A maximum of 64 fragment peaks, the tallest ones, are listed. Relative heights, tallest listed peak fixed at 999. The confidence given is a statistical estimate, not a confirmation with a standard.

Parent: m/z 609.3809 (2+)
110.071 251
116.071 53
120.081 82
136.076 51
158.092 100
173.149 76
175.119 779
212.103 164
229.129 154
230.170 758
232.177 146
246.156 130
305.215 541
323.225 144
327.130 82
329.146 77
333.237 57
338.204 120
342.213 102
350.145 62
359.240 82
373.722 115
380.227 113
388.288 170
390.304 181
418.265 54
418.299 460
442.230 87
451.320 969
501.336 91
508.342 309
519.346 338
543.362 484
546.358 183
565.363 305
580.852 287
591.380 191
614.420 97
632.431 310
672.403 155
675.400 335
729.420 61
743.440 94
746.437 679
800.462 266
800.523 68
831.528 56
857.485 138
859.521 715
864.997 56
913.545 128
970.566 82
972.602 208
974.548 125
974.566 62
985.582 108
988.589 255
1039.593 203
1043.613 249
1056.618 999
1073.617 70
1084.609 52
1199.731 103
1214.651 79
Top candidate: [+304.2071]-LQEALIAR (prob. 0.99)
Elemental formula: C48[13C]7H97N13[15N]2O15
Monoisotopic mass: 1216.7464 Da
Error: +0.7 ppm
Share of listed intensity explained: 41%
Cleavages seen: 7 of 7
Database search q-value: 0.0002
Measured neutral mass: 1216.747 Da
Stretches of unproven order: none
Peak annotations: 158.092 is y1-NH3+, 175.119 is y1+, 229.129 is y2-NH3+, 246.156 is y2+, 305.215 is cleaved tag, 329.146 is internal QEA, 342.213 is y3-NH3+, 359.240 is y3+, 390.304 is a1+, 418.299 is b1+, 442.230 is internal QEAL, 543.362 is y5+, 546.358 is b2+, 672.403 is y6+, 675.400 is b3+, 746.437 is b4+, 800.462 is y7+, 831.528 is a5+, 859.521 is b5+, 972.602 is b6+

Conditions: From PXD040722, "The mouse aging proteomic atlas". Source organism: Mus musculus. Experimental condition: strain: C57BL/6J; genotype: wild type; mixed in run: ages 6, 15, 24 and 30 months. Enzyme: trypsin. Instrument | Orbitrap Fusion Lumos.